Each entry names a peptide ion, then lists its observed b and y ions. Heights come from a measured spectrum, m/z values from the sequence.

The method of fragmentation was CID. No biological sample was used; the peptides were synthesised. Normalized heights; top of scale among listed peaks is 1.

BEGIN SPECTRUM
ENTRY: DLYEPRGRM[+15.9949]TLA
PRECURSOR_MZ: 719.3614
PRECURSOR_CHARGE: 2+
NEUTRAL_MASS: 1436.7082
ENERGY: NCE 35
mass/charge  RelativeIntensity  Ion
203.139  0.01  y2
229.118  0.01  b2
304.187  0.01  y3
392.182  0.07  b3
410.727  0.01  y7++
416.203  0.01  b7++
451.222  0.03  y4
494.254  0.05  b8++
521.224  0.03  b4
523.774  0.01  y9++
567.772  0.03  b9++
605.306  0.05  y10++
607.323  0.01  y5
618.277  0.03  b5
618.296  0.03  b10++
661.848  1.00  y11++
664.345  0.05  y6
674.838  0.07  b11++
774.378  0.05  b6
820.446  0.01  y7
831.400  0.01  b7
917.499  0.01  y8
987.501  0.03  b8
1046.541  0.01  y9
1134.536  0.01  b9
1209.604  0.01  y10
1235.584  0.01  b10
1348.668  0.01  b11
END SPECTRUM

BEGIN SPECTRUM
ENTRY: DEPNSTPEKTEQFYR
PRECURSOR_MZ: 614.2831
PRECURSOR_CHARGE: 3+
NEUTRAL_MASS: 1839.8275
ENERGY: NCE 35
mass/charge  RelativeIntensity  Ion
175.119  0.01  y1
245.077  0.11  b2
338.182  0.01  y2
342.130  0.01  b3
422.203  0.01  y6++
456.173  0.01  b4
485.251  0.02  y3
486.251  0.03  y7++
499.725  0.01  b9++
543.205  0.01  b5
550.249  0.01  b10++
599.299  0.15  y9++
613.309  0.01  y4
644.252  0.04  b6
649.822  0.06  y10++
678.799  0.01  b12++
693.338  0.03  y11++
742.352  0.01  y5
750.360  0.05  y12++
752.334  0.01  b13++
798.886  1.00  y13++
833.865  0.01  b14++
843.400  0.01  y6
998.443  0.01  b9
1099.490  0.01  b10
END SPECTRUM

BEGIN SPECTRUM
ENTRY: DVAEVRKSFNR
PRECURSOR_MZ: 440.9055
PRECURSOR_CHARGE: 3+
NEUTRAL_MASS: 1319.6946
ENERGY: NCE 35
mass/charge  RelativeIntensity  Ion
145.085  0.01  y2++
175.119  0.01  y1
215.103  0.05  b2
218.619  0.01  y3++
262.135  0.01  y4++
286.140  0.01  b3
289.162  0.01  y2
326.182  0.01  y5++
335.680  0.01  b6++
399.727  0.01  b7++
404.233  0.01  y6++
415.182  0.01  b4
436.230  0.01  y3
453.767  0.07  y7++
514.251  0.01  b5
516.777  0.01  b9++
518.288  0.08  y8++
523.262  0.01  y4
553.807  1.00  y9++
603.341  0.01  y10++
651.357  0.01  y5
670.352  0.01  b6
798.447  0.01  b7
END SPECTRUM

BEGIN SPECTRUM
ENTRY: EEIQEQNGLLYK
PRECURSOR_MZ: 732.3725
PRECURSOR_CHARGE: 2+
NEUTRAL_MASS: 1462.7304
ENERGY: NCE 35
mass/charge  RelativeIntensity  Ion
259.092  0.08  b2
310.176  0.44  y2
354.208  0.18  y6++
372.177  0.08  b3
423.260  0.54  y3
500.235  0.10  b4
536.344  0.09  y4
546.788  0.40  y9++
593.366  0.40  y5
603.330  1.00  y10++
629.278  0.12  b5
667.851  0.01  y11++
707.409  0.56  y6
757.336  0.08  b6
835.467  0.66  y7
871.379  0.07  b7
928.401  0.04  b8
964.510  0.87  y8
1041.485  0.17  b9
1092.568  0.48  y9
1154.569  0.22  b10
1205.652  0.14  y10
1317.632  0.18  b11
1334.695  0.01  y11
END SPECTRUM

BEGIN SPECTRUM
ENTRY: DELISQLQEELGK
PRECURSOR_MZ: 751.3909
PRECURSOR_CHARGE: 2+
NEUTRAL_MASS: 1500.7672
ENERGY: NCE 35
mass/charge  RelativeIntensity  Ion
245.077  0.13  b2
317.218  0.05  y3
358.161  0.32  b3
446.261  0.06  y4
471.245  0.23  b4
516.272  0.01  y9++
558.277  0.04  b5
572.814  0.03  y10++
575.304  0.12  y5
629.356  0.16  y11++
686.336  0.07  b6
703.362  0.19  y6
799.420  0.13  b7
816.446  0.16  y7
927.478  0.08  b8
944.505  0.13  y8
1031.537  1.00  y9
1056.521  0.07  b9
1144.621  0.17  y10
1185.563  0.07  b10
1257.705  0.02  y11
1298.647  0.16  b11
1355.669  0.03  b12
END SPECTRUM